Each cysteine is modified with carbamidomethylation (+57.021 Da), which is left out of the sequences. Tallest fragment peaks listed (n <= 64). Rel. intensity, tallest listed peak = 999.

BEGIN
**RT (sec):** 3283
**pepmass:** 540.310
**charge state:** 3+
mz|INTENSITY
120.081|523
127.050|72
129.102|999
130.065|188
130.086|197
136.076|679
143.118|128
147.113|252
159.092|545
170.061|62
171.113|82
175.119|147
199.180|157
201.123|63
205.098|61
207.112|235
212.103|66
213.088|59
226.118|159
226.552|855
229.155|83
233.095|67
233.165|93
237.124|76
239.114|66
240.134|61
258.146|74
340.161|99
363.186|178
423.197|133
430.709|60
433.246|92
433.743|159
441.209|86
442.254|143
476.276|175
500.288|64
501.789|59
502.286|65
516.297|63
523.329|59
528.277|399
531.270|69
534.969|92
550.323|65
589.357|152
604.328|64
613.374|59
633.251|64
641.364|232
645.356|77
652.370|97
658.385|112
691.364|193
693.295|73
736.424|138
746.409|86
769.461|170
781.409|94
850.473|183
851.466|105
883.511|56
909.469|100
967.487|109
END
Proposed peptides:
* LREEIKNFILSEK, firm, 99%
PTMs: none | Backbone bonds with an ion: 8 of 12 | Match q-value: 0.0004 | Protein: Reverse gyrase (rgy, A0ABX5QV74) | Location: 471-483 | Measured neutral mass: 1617.908 Da
Ion assignments:
F immonium 120.081
y1-H2O 129.102
y1-NH3 130.086
y1 147.113
y2-H2O 258.146
y3 363.186
b7-H2O²⁺ 433.246
b7-NH3²⁺ 433.743
b7²⁺ 442.254
y4 476.276
a4 500.288
b4 528.277
y5 589.357
b5 641.364
y6 736.424
b6 769.461
y7 850.473
b7 883.511

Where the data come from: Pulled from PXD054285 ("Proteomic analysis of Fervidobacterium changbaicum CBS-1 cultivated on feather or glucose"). Sample species: Fervidobacterium changbaicum. The sample was digested using trypsin. Acquisition was done on Orbitrap Exploris 480.